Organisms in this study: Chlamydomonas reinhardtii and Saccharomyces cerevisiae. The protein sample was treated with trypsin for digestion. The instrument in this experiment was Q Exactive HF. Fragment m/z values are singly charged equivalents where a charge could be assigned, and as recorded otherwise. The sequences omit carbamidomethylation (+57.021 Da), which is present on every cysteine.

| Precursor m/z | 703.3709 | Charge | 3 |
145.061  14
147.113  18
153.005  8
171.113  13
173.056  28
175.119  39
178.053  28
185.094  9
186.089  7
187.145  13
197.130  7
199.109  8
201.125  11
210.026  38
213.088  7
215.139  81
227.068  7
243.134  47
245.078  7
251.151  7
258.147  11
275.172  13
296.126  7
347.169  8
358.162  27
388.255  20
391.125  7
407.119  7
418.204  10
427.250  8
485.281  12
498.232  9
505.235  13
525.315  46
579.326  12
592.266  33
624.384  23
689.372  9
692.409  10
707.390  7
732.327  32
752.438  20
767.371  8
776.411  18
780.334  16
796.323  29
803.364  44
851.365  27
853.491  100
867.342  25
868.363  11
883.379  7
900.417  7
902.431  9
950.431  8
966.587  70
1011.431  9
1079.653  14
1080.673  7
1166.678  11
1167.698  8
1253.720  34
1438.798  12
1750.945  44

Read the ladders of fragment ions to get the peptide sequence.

With m/z 703.3709 and charge 3+, the precursor has a neutral mass of 2107.091 Da.

From a start of water plus a proton (19.018), the y ions read from the C-terminal end:
y1 147.113: +128.095 = K
y2 275.172: +128.059 = Q
y3 388.255: +113.083 = L/I
y4 525.315: +137.060 = H
y5 624.384: +99.069 = V
y6 752.438: +128.054 = Q
y7 853.491: +101.053 = T
y8 966.587: +113.096 = L/I
y9 1079.653: +113.066 = L/I
y10 1166.678: +87.025 = S
y11 1253.720: +87.042 = S
y13 1438.798: +185.078 = tentatively A + N, or G + Q, order unknown
y? 1750.945: +312.147 = a gap, not read here
What remains between the final y ion and the whole peptide (MH+)? 357.15 = a gap, not read here

Stepping through the b ions from the N-terminus, beginning from a proton (1.007):
b2 243.134: +242.127 = tentatively E + L/I, or K + N, order unknown
b3 358.162: +115.028 = D

The steps fix {242.127}D{312.147}{185.078}SSLLTQVHLQK, where a mass stands for residues that they leave open. L is written for L/I.

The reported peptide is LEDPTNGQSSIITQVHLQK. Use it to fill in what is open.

LE accounts for the 242.127 gap (calc. 242.127).
PTN accounts for the 312.147 gap (calc. 312.143).
GQ accounts for the 185.078 gap (calc. 185.080).
Its calculated mass is 2107.091 Da, and the precursor gives 2107.091.

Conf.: 0.99
Matched peaks: 147.113 y1+, 171.113 internal PT-CO, 185.094 internal DP-CO, 186.089 internal GQ, 199.109 internal PT, 201.125 internal SI, 213.088 internal DP, 215.139 a2+, 227.068 internal ED-H2O, 243.134 b2+, 245.078 internal ED, 251.151 internal HL, 258.147 y2-NH3+, 275.172 y2+, 358.162 b3+, 388.255 y3+, 427.250 y7++, 498.232 internal PTNGQ, 525.315 y4+, 624.384 y5+, 752.438 y6+, 853.491 y7+, 966.587 y8+, 1011.431 b10-H2O+, 1079.653 y9+, 1166.678 y10+, 1253.720 y11+, 1438.798 y13+, 1750.945 y16+